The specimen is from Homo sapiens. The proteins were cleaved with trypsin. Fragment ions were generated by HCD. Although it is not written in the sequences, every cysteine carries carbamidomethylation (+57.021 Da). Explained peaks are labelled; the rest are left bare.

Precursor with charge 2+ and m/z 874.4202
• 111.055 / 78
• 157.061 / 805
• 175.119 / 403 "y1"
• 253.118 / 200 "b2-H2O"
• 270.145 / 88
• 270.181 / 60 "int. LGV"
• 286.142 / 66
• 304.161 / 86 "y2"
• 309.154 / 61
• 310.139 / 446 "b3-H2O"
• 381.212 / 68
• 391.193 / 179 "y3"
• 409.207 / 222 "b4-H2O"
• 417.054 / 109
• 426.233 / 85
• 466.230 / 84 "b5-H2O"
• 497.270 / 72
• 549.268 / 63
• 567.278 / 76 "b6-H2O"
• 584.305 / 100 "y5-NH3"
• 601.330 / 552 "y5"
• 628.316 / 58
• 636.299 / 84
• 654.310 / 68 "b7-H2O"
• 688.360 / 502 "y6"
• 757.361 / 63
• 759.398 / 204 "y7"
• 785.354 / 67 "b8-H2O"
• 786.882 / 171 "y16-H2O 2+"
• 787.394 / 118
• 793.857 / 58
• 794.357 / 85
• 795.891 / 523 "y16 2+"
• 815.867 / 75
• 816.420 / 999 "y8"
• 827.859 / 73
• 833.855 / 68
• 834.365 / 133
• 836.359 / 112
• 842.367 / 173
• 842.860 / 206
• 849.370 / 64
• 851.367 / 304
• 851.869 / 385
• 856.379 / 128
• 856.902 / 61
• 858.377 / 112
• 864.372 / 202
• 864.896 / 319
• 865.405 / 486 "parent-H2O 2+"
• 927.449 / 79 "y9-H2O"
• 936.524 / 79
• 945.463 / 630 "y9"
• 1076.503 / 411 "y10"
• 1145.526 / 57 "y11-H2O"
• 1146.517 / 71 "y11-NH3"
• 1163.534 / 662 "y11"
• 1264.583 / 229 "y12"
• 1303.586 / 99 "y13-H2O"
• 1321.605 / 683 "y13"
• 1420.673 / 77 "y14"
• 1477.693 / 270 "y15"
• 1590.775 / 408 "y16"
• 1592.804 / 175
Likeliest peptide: [Acetyl]-DLGVGTSMEGASPLSER (90%)
Share of listed intensity explained: 66%
Bonds covered: 15 of 16
Protein match: Fanconi anemia group E protein (FANCE, Q9HB96)
Residues: 143-159
Protein's organism: Homo sapiens
Observed mass: 1746.826 Da